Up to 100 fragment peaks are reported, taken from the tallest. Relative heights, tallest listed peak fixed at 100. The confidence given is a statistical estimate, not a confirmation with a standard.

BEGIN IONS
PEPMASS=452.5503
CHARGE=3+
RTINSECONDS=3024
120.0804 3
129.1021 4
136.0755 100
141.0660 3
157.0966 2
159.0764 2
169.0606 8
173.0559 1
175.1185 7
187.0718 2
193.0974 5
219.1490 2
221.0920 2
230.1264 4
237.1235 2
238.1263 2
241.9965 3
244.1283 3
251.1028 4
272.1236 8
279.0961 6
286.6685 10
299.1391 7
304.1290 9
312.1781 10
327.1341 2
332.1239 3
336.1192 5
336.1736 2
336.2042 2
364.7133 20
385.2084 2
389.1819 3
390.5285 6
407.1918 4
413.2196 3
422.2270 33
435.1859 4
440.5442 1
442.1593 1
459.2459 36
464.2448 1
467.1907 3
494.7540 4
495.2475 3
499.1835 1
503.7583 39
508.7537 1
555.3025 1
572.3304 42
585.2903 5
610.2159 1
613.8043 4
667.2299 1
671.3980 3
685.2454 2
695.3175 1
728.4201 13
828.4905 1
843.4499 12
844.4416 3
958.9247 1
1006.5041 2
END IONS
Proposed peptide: EGYYDGVIFHR (0.99)
Mods: none | Molecular formula: C63H86N16O18 | Monoisotopic mass: 1354.6306 Da | Matched intensity: 91% | Cleavages seen: 10 of 10 | Protein: Peptidyl-prolyl cis-trans isomerase ppi1 (ppi1, P87051) | Residues: 35-45 | Protein's organism: Schizosaccharomyces pombe | Measured neutral mass: 1354.629 Da
Labelled peaks: 120.0804 = immonium F, 129.1021 = int. GV-CO, 136.0755 = immonium Y, 157.0966 = int. GV, 159.0764 = a2+, 169.0606 = b2-H2O+, 173.0559 = int. DG, 175.1185 = y1+, 187.0718 = b2+, 193.0974 = int. GY-CO, 221.0920 = int. GY, 230.1264 = y3++, 251.1028 = int. YD-CO, 272.1236 = int. DGV, 279.0961 = int. YD, 286.6685 = y4++, 299.1391 = int. YY-CO, 312.1781 = y2+, 327.1341 = int. YY, 332.1239 = b3-H2O+, 336.1192 = int. YDG, 336.1736 = y8+++, 336.2042 = y5++, 364.7133 = y6++, 385.2084 = int. DGVI, 390.5285 = y9+++, 413.2196 = y7-H2O++, 422.2270 = y7++, 435.1859 = int. YDGV, 442.1593 = int. YYD, 459.2459 = y3+, 494.7540 = y8-H2O++, 495.2475 = y8-NH3++, 499.1835 = int. GYYD, 503.7583 = y8++, 555.3025 = y4-NH3+, 572.3304 = y4+, 585.2903 = y9++, 610.2159 = b5-H2O+, 613.8043 = y10++, 667.2299 = b6-H2O+, 671.3980 = y5+, 685.2454 = b6+, 728.4201 = y6+, 843.4499 = y7+, 1006.5041 = y8+

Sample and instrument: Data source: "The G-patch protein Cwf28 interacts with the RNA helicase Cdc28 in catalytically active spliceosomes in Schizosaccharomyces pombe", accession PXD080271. The specimen is from Schizosaccharomyces pombe. Recorded for this sample: strain: h- cwf28-TAP::KanMX4; genotype: Cwf28 C-terminally TAP-tagged; material: tandem affinity purification eluate from cells; treatment: bait: Cwf28-TAP; medium: YE + 5S, 32 °C; extract: tandem affinity purification, tryptic digest. The protein sample was treated with trypsin for digestion. MS instrument: LTQ Orbitrap Elite | fragmentation: HCD.